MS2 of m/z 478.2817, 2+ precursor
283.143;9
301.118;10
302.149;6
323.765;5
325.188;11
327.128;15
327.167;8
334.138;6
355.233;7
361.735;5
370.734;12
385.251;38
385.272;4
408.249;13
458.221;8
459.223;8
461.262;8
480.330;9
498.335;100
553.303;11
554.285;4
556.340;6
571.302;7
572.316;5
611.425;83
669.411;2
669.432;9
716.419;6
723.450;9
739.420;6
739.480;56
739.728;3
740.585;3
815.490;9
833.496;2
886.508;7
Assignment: DTQLIPIR
ID confidence: 99%
PTMs: none
Formula: C42H74N12O13
Precursor error: -1.0 ppm
Share of listed intensity explained: 65%
Measured neutral mass: 954.549 Da
Peak assignments: 385.251 y3+, 498.335 y4+, 611.425 y5+, 739.480 y6+, 458.221 b4+, 571.302 b5+, 361.735 y6-NH3++, 327.128 b3-H2O+, 553.303 b5-H2O+, 554.285 b5-NH3+, 355.233 int QLI

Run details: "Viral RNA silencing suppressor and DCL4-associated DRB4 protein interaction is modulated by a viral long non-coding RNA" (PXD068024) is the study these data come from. Taxonomy: Nicotiana benthamiana. The study searches for host protein partners of the beet necrotic yellow vein virus silencing suppressor p14 in Nicotiana benthamiana leaves. Partners were captured by anti-Flag immunoprecipitation of transiently expressed Flag-p14 (against untagged p14) and by TurboID proximity labelling of TurboID-EYFP-p14 (against TurboID-EYFP), three biological replicates per construct, followed by LC-MS/MS. Experimental condition: material: leaf; treatment: TurboID-EYFP-p14 (bait); extract: streptavidin enrichment of biotinylated proteins; dose: 200 µM biotin; time: 40 h post-infiltration plus 6 h biotin; method: timsTOF Pro 2, DDA. Cleaved with trypsin.